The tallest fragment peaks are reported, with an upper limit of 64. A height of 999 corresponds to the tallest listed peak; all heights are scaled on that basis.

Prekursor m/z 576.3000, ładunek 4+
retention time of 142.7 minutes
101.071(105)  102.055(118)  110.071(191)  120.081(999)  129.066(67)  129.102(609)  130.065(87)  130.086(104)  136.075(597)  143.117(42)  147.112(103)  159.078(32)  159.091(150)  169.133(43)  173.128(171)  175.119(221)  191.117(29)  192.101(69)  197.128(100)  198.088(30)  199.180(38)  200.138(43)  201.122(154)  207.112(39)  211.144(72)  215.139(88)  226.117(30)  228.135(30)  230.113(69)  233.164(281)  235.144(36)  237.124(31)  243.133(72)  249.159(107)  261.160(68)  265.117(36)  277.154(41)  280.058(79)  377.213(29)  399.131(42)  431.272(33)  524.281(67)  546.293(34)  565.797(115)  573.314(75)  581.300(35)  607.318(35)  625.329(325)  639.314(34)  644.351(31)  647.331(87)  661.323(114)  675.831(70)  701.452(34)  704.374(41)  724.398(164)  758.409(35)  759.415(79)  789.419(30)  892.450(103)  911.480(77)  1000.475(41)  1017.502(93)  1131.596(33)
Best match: FLYTQLELYLNNKDDQKR with an M+1 precursor
Conf.: 0.65
Other candidates: FLYTQ[Deamidated]LELYLNNKDDQKR (confidence 0.25)
Protein match: Double-stranded RNA-specific editase 1 (ADARB1, P78563); Position in protein: 406-423; Organism: Homo sapiens
Assignments, assuming the first: 175.12 is y1, 431.27 is y3, 546.29 is y4, 661.32 is y5, 789.42 is y6, 1017.50 is y8, 565.80 is y9++, 647.33 is y10++, 261.16 is b2, 1000.48 is y8-NH3, 233.16 is a2, 101.07 is imm(Q), 102.06 is imm(E), 120.08 is imm(F), 136.08 is imm(Y)

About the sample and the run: The biological material was derived from Homo sapiens. Sample conditions: material: fibroblast cells; treatment: interleukin 1-beta; extract: nuclear protein fraction; method: data-dependent LC-MS/MS, Q Exactive, label-free. Proteolytic enzyme: trypsin. The method of fragmentation was HCD.